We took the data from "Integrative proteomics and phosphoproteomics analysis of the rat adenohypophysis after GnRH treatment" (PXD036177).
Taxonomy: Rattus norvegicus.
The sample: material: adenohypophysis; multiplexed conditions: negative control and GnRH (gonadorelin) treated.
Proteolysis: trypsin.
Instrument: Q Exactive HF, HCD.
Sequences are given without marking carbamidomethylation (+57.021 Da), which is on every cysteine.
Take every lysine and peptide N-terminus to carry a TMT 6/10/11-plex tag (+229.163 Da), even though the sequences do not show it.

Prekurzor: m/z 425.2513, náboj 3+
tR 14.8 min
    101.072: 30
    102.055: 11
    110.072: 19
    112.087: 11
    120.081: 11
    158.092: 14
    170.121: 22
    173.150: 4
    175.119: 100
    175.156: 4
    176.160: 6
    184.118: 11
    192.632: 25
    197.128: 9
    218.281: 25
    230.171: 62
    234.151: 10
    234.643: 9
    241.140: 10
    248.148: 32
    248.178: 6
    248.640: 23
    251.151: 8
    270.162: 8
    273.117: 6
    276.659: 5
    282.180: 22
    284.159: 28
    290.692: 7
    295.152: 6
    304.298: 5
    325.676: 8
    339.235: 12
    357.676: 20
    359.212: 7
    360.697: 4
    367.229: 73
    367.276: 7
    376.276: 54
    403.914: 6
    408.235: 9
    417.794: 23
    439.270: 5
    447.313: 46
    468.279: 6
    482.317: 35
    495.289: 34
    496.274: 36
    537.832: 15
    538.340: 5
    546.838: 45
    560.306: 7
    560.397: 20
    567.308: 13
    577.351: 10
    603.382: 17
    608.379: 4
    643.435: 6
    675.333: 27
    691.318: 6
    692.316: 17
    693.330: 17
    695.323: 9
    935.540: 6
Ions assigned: 230.171 [whole tag], 376.276 [y(1)], 447.313 [y(2)], 496.274 [b(2)], 284.159 [b(3)²⁺], 248.640 [b(2)²⁺], 357.676 [b(4)²⁺], 560.397 [y(3)], 110.072 [Imm-H], 567.308 [b(3)], 102.055 [Imm-E], 359.212 [b(1)], 643.435 [y(4)-CH4SO], 403.914 [prec-CH4SO³⁺], 468.279 [a(2)]
Plausible peptides:
#1 EHAM(ox)LAK (very strong, 99%)
Theoretical neutral mass: 1272.7266 Da
Precursor mass error: +4.3 ppm
Bond coverage: 6 of 6
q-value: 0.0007
Order taken from the database: none